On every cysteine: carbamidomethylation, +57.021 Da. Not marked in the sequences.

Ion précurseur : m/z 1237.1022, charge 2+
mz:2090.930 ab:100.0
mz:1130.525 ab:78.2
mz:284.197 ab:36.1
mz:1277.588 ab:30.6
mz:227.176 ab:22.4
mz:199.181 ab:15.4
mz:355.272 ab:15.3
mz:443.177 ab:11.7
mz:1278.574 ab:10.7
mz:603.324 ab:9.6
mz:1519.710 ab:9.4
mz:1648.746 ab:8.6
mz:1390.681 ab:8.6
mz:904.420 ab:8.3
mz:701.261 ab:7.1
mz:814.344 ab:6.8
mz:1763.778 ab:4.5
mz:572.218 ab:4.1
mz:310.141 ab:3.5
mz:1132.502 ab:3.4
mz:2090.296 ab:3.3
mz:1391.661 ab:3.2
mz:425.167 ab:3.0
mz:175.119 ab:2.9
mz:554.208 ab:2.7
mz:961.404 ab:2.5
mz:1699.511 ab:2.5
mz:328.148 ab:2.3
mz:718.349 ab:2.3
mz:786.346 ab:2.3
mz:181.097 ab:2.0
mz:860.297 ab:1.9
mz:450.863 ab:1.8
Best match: LLGVPTEDEELFPEWDEWLR (prob. 0.99)
Calculated mass: 2472.1849 Da
Mass error: +2.0 ppm
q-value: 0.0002
Protein: Coatomer subunit beta' (BJF96_g3590, A0A2J8CRP9)
Residues: 788-807
Protein's organism: Verticillium dahliae
Ions assigned:
mz:2090.930 ab:100.0 = y16
mz:1130.525 ab:78.2 = y8
mz:284.197 ab:36.1 = b3
mz:1277.588 ab:30.6 = y9
mz:227.176 ab:22.4 = b2
mz:199.181 ab:15.4 = a2
mz:355.272 ab:15.3 = none
mz:443.177 ab:11.7 = int. PTED
mz:1278.574 ab:10.7 = none
mz:603.324 ab:9.6 = y4
mz:1519.710 ab:9.4 = y11
mz:1648.746 ab:8.6 = y12
mz:1390.681 ab:8.6 = y10
mz:904.420 ab:8.3 = y6
mz:701.261 ab:7.1 = int. PTEDEE
mz:814.344 ab:6.8 = none
mz:1763.778 ab:4.5 = y13
mz:572.218 ab:4.1 = int. PTEDE
mz:310.141 ab:3.5 = int. PTE-H2O
mz:1132.502 ab:3.4 = none
mz:2090.296 ab:3.3 = none
mz:1391.661 ab:3.2 = none
mz:425.167 ab:3.0 = none
mz:175.119 ab:2.9 = y1
mz:554.208 ab:2.7 = none
mz:961.404 ab:2.5 = none
mz:1699.511 ab:2.5 = none
mz:328.148 ab:2.3 = int. PTE
mz:718.349 ab:2.3 = y5
mz:786.346 ab:2.3 = none
mz:181.097 ab:2.0 = none
mz:860.297 ab:1.9 = none
mz:450.863 ab:1.8 = none

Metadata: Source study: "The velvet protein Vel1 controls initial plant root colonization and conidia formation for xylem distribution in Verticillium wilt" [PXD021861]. Sampled organism(s): Verticillium dahliae JR2. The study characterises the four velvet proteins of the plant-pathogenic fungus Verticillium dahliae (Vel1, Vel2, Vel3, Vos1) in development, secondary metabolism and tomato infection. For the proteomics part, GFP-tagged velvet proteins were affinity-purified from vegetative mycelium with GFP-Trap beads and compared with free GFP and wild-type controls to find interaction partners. Sample details: strain: JR2; material: mycelium; medium: potato dextrose medium; time: 72 h growth; extract: GFP-Trap affinity pull-down. Proteolysis: trypsin. The mass spectrometer used for acquisition was Q Exactive HF. The software merged each recognised isotope cluster into one peak at charge 1.